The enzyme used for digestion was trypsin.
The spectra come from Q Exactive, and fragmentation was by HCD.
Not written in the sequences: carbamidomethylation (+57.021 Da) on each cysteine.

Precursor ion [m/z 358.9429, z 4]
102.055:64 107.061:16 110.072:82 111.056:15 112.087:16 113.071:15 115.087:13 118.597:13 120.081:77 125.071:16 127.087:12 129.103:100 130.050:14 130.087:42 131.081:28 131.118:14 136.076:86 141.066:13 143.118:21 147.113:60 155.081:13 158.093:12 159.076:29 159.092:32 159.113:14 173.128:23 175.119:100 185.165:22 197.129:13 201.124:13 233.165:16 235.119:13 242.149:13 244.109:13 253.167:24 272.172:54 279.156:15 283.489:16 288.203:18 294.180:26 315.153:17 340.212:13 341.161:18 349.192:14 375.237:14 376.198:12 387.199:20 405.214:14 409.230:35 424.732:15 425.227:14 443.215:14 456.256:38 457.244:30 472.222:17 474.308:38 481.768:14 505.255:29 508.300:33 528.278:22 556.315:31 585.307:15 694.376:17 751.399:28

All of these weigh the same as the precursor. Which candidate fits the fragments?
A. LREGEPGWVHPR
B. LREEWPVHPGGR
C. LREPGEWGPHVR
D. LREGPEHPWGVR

Result: A, LREGEPGWVHPR.

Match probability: 99%
Ions assigned: E immonium at 102.055; H immonium at 110.072; R-NH3 immonium at 112.087; b2-NH3++ at 127.087; y1-NH3 at 158.093; W immonium at 159.092; y1 at 175.119; b2-NH3 at 253.167; y2 at 272.172; y7+++ at 283.489; PGW internal at 341.161; y6++ at 376.198; y3 at 409.230; y7++ at 424.732; b4 at 456.256; y4 at 508.300; b5 at 585.307; y5 at 694.376; y6 at 751.399